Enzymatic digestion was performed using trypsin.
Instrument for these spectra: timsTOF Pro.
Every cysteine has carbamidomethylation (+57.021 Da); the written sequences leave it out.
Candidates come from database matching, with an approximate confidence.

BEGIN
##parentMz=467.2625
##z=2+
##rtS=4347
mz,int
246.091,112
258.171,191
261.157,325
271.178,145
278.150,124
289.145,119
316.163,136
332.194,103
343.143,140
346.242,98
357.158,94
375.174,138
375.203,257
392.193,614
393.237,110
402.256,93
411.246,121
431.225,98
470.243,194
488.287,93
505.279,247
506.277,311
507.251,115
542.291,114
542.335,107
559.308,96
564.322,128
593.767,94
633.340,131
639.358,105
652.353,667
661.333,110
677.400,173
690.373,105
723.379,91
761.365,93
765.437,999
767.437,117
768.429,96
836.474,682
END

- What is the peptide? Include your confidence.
  PALFINMK
Conf.: 99%

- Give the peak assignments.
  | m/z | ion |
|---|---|
| 246.091 | internal-NM |
| 278.150 | y2 |
| 375.174 | y3-NH3 |
| 375.203 | internal-FIN |
| 392.193 | y3 |
| 411.246 | b4-H2O |
| 488.287 | internal-LFIN |
| 505.279 | y4 |
| 542.335 | b5 |
| 639.358 | b6-NH3 |
| 652.353 | y5 |
| 765.437 | y6 |
| 836.474 | y7 |

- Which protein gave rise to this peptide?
  Outer membrane protein beta-barrel domain-containing protein (SAMN05444388_101417, O30488), residues 142 to 149; it is shared, with other genes numbering 4.